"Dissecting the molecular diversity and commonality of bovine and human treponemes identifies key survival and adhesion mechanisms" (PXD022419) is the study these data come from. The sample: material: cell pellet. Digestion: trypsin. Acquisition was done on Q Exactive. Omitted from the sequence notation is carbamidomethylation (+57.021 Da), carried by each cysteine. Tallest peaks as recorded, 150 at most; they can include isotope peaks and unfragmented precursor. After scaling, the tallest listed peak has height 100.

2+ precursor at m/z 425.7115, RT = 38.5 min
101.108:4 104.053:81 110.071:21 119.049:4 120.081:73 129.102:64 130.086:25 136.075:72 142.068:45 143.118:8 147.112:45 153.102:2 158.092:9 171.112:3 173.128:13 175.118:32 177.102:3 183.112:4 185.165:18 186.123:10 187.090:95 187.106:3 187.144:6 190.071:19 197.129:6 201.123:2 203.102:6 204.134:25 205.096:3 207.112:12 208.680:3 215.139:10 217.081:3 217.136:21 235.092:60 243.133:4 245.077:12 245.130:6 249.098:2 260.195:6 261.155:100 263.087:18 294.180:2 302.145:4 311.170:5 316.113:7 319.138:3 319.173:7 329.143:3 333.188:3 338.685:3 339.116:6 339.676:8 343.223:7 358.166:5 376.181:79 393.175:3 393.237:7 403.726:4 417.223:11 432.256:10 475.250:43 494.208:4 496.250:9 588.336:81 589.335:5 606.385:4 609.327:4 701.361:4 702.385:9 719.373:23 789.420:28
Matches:
1. MMLVDGGK [very strong]
Calculated mass: 849.4088 Da
Explained intensity: 53%
Bond coverage: 7 of 7
Neutral mass: 849.408 Da
Specificity: one end was not made by the enzyme
Peak identities: 101.108 = imm. K, 104.053 = imm. M, 129.102 = y1-H2O, 130.086 = y1-NH3, 147.112 = y1, 186.123 = y2-H2O, 187.106 = y2-NH3, 204.134 = y2, 217.136 = internal ML-CO, 235.092 = a2, 245.077 = b2-H2O, 245.130 = internal ML, 261.155 = y3, 263.087 = b2, 329.143 = internal VDGG, 376.181 = y4, 475.250 = y5, 588.336 = y6, 589.335 = y6 M+1, 701.361 = y7-H2O, 719.373 = y7